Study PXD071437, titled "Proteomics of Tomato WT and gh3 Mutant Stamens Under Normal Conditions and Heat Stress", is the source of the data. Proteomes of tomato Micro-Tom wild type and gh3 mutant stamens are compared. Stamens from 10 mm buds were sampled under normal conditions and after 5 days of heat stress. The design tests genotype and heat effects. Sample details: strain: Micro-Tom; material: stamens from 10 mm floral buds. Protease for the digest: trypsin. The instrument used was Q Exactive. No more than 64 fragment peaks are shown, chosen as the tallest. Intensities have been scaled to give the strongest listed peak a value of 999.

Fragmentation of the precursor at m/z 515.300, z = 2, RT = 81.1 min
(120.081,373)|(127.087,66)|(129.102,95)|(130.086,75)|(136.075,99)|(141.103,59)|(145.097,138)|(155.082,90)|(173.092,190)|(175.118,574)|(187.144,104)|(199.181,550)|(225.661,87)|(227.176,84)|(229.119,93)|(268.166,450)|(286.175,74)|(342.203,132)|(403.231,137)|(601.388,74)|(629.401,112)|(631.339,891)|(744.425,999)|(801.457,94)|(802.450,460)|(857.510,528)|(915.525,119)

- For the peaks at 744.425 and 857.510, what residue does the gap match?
  The spacing comes out at 113.085. That corresponds to leucine or isoleucine (L/I), residue mass 113.084.

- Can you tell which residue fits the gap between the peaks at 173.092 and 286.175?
  The observed gap, 113.083, agrees with the residue mass of leucine or isoleucine (L/I), 113.084.

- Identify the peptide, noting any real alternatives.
  ATLLDLVER (0.99)

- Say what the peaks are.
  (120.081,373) ?|(127.087,66) ?|(129.102,95) ?|(130.086,75) ?|(136.075,99) ?|(141.103,59) ?|(145.097,138) a2|(155.082,90) b2-H2O|(173.092,190) b2|(175.118,574) y1|(187.144,104) ?|(199.181,550) int(LL-CO)|(225.661,87) ?|(227.176,84) int(LL)|(229.119,93) int(LD)|(268.166,450) b3-H2O|(286.175,74) b3|(342.203,132) int(LLD)|(403.231,137) y3|(601.388,74) ?|(629.401,112) ?|(631.339,891) y5|(744.425,999) y6|(801.457,94) ?|(802.450,460) ?|(857.510,528) y7|(915.525,119) ?

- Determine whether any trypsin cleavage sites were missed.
  Missed cleavages: none.

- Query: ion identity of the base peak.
  That's y6 at m/z 744.425, in other words the last 6 residues (LDLVER), charge 1+.